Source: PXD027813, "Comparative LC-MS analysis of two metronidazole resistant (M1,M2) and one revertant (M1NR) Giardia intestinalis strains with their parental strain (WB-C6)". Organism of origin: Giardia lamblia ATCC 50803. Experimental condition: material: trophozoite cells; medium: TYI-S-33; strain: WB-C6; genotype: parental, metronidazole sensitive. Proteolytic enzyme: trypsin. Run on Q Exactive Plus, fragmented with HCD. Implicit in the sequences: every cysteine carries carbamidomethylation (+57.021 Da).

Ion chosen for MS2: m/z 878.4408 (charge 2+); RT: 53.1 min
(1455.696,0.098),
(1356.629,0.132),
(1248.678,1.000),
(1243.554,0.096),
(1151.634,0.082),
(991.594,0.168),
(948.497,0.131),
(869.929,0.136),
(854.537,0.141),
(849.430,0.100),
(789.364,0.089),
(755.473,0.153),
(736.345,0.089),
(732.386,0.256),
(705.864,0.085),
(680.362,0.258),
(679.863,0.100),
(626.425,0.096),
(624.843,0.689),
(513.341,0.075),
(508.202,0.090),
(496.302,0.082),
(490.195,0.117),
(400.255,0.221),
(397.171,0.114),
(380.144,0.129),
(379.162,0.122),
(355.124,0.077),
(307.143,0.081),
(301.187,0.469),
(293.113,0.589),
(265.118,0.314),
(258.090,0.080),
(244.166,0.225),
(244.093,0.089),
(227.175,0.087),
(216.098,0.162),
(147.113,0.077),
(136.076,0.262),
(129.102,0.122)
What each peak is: 147.113 is y1, 244.166 is y2, 301.187 is y3, 400.255 is y4, 513.341 is y5, 626.425 is y6, 755.473 is y7, 854.537 is y8, 991.594 is y9, 496.302 is y9(2+), 1151.634 is y10, 1248.678 is y11, 624.843 is y11(2+), 732.386 is y13(2+), 293.113 is b2, 380.144 is b3, 508.202 is b4, 1243.554 is b10, 1356.629 is b11, 1455.696 is b12, 129.102 is y1-18, 679.863 is y12-18(2+), 680.362 is y12-17(2+), 490.195 is b4-18, 265.118 is a2, 869.929 is parent-17(2+), 216.098 is internal SQ, 227.175 is internal LI, 258.090 is internal PC, 736.345 is internal PCHVEL, 136.076 is immonium Y
Shortlist:
* YESQPCHVELIVGPK (confidence 98%)
Elemental formula: C78H122N20O24S
Theoretical neutral mass: 1754.8662 Da
Intensity explained: 88%
Bonds covered: 13 of 14
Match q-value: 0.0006
Protein match: Ribosomal protein L17 (GL50803_0098056, A8BE76)
Position in protein: 139-153
Precursor neutral mass: 1754.867 Da